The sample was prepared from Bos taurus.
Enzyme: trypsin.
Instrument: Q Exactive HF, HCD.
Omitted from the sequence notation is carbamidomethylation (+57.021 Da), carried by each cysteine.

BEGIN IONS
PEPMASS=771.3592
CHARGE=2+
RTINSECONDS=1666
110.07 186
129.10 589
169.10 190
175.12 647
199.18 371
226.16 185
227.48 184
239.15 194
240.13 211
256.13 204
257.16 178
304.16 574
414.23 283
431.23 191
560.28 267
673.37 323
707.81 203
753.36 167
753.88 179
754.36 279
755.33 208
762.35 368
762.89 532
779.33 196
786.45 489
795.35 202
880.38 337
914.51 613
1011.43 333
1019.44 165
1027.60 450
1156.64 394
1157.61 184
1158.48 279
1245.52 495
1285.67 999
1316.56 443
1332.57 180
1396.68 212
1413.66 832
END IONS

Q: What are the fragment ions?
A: 175.12 [y1], 226.16 [b2], 256.13 [internal PAS], 304.16 [y2], 762.35 [parent-H2O++], 779.33 [y6], 880.38 [y7], 1011.43 [y8], 1158.48 [y9], 1245.52 [y10], 1316.56 [y11]

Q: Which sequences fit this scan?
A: KPASFMTSICDER (99%)

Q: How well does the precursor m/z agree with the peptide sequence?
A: With a calculated m/z of 771.3580, the error comes to +1.6 ppm.

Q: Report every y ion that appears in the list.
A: y1, y2, y6, y7, y8, y9, y10 and y11.